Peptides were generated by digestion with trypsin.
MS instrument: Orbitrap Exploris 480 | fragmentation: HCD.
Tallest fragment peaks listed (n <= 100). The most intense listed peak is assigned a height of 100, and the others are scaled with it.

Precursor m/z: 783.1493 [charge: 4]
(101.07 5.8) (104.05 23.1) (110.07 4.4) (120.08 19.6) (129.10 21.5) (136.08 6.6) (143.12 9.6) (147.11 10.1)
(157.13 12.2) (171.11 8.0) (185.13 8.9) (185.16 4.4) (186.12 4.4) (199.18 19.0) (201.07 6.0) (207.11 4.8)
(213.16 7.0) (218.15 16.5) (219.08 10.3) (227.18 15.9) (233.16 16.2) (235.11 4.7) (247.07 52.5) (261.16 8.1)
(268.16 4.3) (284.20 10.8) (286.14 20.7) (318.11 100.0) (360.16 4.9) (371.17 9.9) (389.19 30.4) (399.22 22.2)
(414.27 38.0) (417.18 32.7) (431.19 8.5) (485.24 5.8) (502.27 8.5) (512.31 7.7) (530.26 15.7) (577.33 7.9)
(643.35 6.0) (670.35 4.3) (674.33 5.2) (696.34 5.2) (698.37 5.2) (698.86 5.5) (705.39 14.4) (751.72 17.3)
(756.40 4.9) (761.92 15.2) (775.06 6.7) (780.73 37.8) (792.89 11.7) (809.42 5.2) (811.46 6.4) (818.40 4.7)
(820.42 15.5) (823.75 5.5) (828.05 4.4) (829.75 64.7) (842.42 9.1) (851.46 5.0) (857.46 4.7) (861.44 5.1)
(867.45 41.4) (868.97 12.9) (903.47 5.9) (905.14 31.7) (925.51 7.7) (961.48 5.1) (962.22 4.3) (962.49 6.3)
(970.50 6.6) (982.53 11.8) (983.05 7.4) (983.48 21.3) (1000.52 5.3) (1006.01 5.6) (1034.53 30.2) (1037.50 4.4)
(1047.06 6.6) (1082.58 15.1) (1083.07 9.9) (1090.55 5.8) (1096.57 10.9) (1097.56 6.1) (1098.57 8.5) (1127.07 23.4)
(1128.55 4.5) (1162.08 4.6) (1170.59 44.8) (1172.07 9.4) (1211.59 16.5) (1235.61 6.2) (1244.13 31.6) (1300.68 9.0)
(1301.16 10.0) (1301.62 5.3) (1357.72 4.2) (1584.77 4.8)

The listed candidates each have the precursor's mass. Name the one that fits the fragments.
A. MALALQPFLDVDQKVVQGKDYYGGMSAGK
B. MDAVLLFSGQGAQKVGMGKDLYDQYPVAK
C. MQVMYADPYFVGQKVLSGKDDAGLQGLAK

B

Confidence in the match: secure
Assigned peaks: 318.11 b3 | 829.75 y23+++ | 247.07 b2 | 1170.59 y22++ | 867.45 b17++ | 414.27 y4 | 780.73 y22+++ | 417.18 b4 | 905.14 y25+++ | 1244.13 y23++ | 389.19 a4 | 1034.53 y19++ | 1127.07 y21++ | 104.05 imm(M) | 399.22 int DAVL | 129.10 y1-H2O | 983.48 y8 | 286.14 int DAV | 120.08 imm(F) | 199.18 int LL-CO | 751.72 y21+++ | 1211.59 y10 | 218.15 y2 | 233.16 int LF-CO | 227.18 int LL | 530.26 b5 | 820.42 y7 | 705.39 y6 | 792.89 y14++ | 1096.57 y9 | 284.20 int AVL | 219.08 a2 | 147.11 y1 | 143.12 int AV-CO | 842.42 y15++ | 1300.68 y24++ | 502.27 a5 | 1098.57 y20++ | 261.16 int LF | 171.11 int AV | 577.33 y5 | 213.16 int VL | 970.50 y17++ | 136.08 imm(Y) | 1235.61 y23-NH3++ | 643.35 b6 | 101.07 imm(Q) | 1006.01 y18++ | 698.86 y12++ | 1301.62 b13-NH3 | 207.11 int FS-CO | 1584.77 y14 | 235.11 int FS | 1162.08 y22-NH3++ | 185.16 int VL-CO | 186.12 int GK | 268.16 int PVA | 670.35 y11++